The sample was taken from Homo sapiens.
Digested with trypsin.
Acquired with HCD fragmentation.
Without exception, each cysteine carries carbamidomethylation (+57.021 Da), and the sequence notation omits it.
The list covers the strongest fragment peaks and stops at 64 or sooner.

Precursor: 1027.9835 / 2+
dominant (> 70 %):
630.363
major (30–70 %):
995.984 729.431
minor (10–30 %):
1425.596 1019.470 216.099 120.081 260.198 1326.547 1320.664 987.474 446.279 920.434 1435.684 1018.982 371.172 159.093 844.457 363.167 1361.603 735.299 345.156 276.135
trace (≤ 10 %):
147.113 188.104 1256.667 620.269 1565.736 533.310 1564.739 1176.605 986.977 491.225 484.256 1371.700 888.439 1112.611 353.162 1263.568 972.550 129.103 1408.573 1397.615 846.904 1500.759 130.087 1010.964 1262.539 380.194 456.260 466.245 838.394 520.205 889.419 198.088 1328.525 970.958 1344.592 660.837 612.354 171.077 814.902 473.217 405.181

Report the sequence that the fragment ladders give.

Precursor: m/z 1027.9835; charge: 2+; neutral mass: 2053.952 Da.

y ladder as read from the C-terminus, with water plus a proton (19.018) as the base:
y1 147.113: +128.095 = K
y2 260.198: +113.085 = L/I
y3 446.279: +186.081 = W
y4 533.310: +87.031 = S
y5 630.363: +97.053 = P
y6 729.431: +99.068 = V
y7 844.457: +115.026 = D
y8 972.550: +128.093 = K
y10 1176.605: +204.055 = a gap consistent with G + M(+15.99)
y12 1320.664: +144.059 = a gap consistent with G + S
y13 1435.684: +115.020 = D
y14 1564.739: +129.055 = E
Difference between MH+ and the last y ion: 490.22 = an unresolved gap

b ladder as read from the N-terminus, with a proton (1.007) as the base:
b2 216.099: +215.092 = a gap consistent with N + T, or Q + S
b3 363.167: +147.068 = F
b4 491.225: +128.058 = Q
b5 620.269: +129.044 = E
b6 735.299: +115.030 = D
b 1425.596: +690.297 = an unresolved gap

That gives <215.092>FQED<144.059><204.055>KDVPSWLK; these steps do not settle the rest. Each L may be isoleucine.

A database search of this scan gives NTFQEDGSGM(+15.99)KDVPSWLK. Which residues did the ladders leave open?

215.092 Da is NT, whose residues add up to 215.091.
144.059 Da is GS, whose residues add up to 144.053.
204.055 Da is GM(+15.99), whose residues add up to 204.057.
The whole peptide comes to 2053.942 Da, against 2053.952 measured.

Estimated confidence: confident, 99%
Fragment assignments: 120.08: immonium F, 129.10: y1-H2O, 130.09: y1-NH3, 147.11: y1, 159.09: immonium W, 188.10: a2, 198.09: b2-H2O, 216.10: b2, 260.20: y2, 276.14: internal FQ, 345.16: b3-H2O, 353.16: internal PSW-H2O, 363.17: b3, 371.17: internal PSW, 405.18: internal FQE, 446.28: y3, 473.22: b4-H2O, 484.26: internal PSWL, 491.23: b4, 520.21: internal FQED, 533.31: y4, 612.35: y5-H2O, 620.27: b5, 630.36: y5, 660.84: y12++, 729.43: y6, 735.30: b6, 814.90: y15-CH4SO++, 838.39: y15-NH3++, 844.46: y7, 846.90: y15++, 888.44: y16-CH4SO++, 920.43: y16++, 970.96: y17++, 972.55: y8, 995.98: precursor-CH4SO++, 1018.98: precursor-H2O++, 1019.47: precursor-NH3++, 1112.61: y10-CH4SO, 1176.61: y10, 1256.67: y12-CH4SO, 1262.54: b12-CH4SO, 1320.66: y12, 1361.60: b13-CH4SO, 1371.70: y13-CH4SO, 1408.57: b13-NH3, 1425.60: b13, 1435.68: y13, 1564.74: y14, 1565.74: y14 13C